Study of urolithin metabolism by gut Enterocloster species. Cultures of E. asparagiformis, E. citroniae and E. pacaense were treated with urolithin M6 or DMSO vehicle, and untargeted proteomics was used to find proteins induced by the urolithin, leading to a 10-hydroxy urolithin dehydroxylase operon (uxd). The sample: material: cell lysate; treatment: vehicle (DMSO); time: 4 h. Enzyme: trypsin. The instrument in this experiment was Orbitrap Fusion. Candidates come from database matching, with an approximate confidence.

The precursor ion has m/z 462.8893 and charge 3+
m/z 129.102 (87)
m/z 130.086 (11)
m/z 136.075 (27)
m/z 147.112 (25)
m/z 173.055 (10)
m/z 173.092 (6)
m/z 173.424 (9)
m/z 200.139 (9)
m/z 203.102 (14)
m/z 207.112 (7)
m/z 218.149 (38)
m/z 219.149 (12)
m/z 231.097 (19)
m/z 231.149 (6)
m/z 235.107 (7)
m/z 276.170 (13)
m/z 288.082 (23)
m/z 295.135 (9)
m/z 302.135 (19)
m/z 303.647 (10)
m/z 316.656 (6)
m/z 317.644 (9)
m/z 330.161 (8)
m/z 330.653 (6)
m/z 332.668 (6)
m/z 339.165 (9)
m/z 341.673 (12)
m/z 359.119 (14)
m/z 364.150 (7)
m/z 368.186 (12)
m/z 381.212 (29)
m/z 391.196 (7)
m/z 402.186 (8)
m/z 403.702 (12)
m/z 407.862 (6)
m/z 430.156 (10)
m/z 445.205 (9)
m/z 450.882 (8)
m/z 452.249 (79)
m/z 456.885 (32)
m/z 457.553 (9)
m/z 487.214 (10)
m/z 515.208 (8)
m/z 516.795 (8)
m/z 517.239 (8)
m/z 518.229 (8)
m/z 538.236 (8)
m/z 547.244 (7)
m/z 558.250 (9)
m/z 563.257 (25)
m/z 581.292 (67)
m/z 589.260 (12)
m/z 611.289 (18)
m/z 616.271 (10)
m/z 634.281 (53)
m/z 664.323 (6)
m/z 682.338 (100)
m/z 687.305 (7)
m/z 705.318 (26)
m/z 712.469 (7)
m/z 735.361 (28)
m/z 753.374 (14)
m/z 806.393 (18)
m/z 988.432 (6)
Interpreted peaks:
- y1 +K, 147.112
- y2 +A, 218.149
- y3 +Y, 381.212
- y4 +A, 452.249
- y5 +E, 581.292
- y6 +T, 682.338
- y6^2+, 341.673
- y7 +A, 753.374
- b2 +FK, 276.170
- b3 +D, 391.196
- b6 +GDA, 634.281
- b6^2+, 317.644
- b7 +A, 705.318
- y1-H2O, 129.102
- y1-NH3, 130.086
- y2-H2O, 200.139
- y6-H2O, 664.323
- y6-H2O^2+, 332.668
- y7-H2O, 735.361
- y7-H2O^2+, 368.186
- y8-H2O^2+, 403.702
- y11-H2O^2+, 547.244
- y12-H2O^2+, 611.289
- b6-H2O, 616.271
- b7-H2O, 687.305
- b10-H2O, 988.432
- parent-H2O^3+, 456.885
- int(DG), 173.055
- int(AT), 173.092
- int(TE-CO), 203.102
- int(AY-CO), 207.112
- int(TE), 231.097
- int(AY), 235.107
- int(DGD), 288.082
- int(ATE), 302.135
- int(DGDA), 359.119
- int(EAY), 364.150
- imm. Y, 136.075
Match: FKDGDAATEAYAK - 0.99
Modifications: none; Calculated mass: 1385.6463 Da; Precursor error: -0.2 ppm; Explained intensity: 78%; Backbone bonds with an ion: 9 of 12; Measured neutral mass: 1385.646 Da